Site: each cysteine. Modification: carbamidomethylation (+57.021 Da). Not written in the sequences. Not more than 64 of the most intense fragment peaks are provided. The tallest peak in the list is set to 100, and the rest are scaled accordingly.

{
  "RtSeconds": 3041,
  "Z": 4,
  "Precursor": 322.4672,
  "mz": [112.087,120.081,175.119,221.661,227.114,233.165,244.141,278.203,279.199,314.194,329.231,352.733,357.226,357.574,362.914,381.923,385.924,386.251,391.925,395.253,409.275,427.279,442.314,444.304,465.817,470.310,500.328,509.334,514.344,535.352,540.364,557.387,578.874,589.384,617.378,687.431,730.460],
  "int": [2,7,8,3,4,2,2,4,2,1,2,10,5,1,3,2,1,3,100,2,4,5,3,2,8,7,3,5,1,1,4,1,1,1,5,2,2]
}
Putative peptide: LSRLIFLLRR (0.99)
PTMs: none
Calculated mass: 1285.8347 Da
Error: +3.9 ppm
Explained intensity: 84%
Order not fixed by the main ion series: L8-R9
Fragment matches: 112.09 [immonium R-NH3], 120.08 [immonium F], 175.12 [y1+], 244.14 [int(SR)], 279.20 [y4++], 314.19 [y2-NH3+], 329.23 [a3+], 352.73 [y5++], 357.23 [b3+], 362.91 [y8+++], 391.93 [y9+++], 409.28 [y6++], 427.28 [y3-NH3+], 442.31 [a4+], 444.30 [y3+], 465.82 [y7++], 470.31 [b4+], 535.35 [y8-NH3++], 540.36 [y4-NH3+], 557.39 [y4+], 578.87 [y9-NH3++], 687.43 [y5-NH3+], 730.46 [b6+]

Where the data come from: This one is from Homo sapiens. Digest: trypsin. The technique used to fragment the peptides was HCD.